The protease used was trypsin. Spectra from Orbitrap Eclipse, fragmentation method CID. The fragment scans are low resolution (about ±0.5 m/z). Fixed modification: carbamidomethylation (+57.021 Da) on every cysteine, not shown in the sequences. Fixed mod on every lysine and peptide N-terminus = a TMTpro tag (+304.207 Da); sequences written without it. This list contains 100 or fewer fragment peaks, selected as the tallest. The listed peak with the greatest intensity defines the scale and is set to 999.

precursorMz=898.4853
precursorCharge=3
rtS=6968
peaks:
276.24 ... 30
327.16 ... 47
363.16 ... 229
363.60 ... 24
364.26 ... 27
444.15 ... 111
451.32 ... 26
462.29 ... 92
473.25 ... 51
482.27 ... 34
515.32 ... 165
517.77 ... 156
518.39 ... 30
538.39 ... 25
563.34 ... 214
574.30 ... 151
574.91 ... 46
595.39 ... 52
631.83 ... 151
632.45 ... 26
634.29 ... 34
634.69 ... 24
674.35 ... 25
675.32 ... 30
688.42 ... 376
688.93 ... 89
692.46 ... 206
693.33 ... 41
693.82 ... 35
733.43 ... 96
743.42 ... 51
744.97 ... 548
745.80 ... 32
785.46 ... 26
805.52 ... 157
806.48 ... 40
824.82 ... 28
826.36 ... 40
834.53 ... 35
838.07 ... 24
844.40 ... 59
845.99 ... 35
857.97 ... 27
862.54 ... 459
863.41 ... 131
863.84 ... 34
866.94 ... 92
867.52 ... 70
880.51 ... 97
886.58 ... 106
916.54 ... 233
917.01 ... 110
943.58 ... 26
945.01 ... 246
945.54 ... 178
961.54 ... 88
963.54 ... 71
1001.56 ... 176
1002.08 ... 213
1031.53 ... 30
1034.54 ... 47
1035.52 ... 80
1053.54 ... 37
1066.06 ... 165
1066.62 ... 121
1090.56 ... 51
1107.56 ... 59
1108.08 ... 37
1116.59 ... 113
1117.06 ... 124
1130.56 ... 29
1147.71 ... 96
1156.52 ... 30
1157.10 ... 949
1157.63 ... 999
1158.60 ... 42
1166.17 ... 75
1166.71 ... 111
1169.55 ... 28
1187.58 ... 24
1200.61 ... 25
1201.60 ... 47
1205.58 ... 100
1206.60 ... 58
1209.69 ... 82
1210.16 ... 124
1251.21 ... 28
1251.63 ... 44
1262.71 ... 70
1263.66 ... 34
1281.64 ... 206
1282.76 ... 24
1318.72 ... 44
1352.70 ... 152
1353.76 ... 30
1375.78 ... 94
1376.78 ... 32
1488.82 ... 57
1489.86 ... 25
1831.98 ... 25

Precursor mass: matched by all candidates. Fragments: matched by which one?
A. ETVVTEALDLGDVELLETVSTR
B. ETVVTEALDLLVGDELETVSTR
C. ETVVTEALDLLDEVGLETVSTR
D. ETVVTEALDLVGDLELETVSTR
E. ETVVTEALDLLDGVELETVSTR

Answer C: ETVVTEALDLLDEVGLETVSTR. Ion types: b and y; matched: 18 for A, 18 for B, 22 for C, 16 for D and 20 for E.

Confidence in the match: almost certain, 99%
Assignments: 276.24 (y2) | 363.16 (y3) | 462.29 (y4) | 563.34 (y5) | 692.46 (y6) | 805.52 (y7) | 862.54 (y8) | 961.54 (y9) | 1090.56 (y10) | 1205.58 (y11) | 1318.72 (y12) | 634.29 (b3) | 733.43 (b4) | 834.53 (b5) | 963.54 (b6) | 1034.54 (b7) | 1147.71 (b8) | 1262.71 (b9) | 1375.78 (b10) | 688.42 (b10^2) | 1488.82 (b11) | 744.97 (b11^2) | 866.94 (b13^2) | 1831.98 (b14) | 916.54 (b14^2) | 945.01 (b15^2) | 1001.56 (b16^2) | 1066.06 (b17^2) | 1117.06 (b18^2) | 1166.17 (b19^2) | 1209.69 (b20^2) | 674.35 (y6-H2O) | 943.58 (y9-H2O) | 1157.10 (b19-H2O^2) | 1251.21 (b21-H2O^2) | 693.33 (y6 iso1) | 806.48 (y7 iso1) | 863.41 (y8 iso1) | 1206.60 (y11 iso1) | 1263.66 (b9 iso1) | 1376.78 (b10 iso1) | 1489.86 (b11 iso1)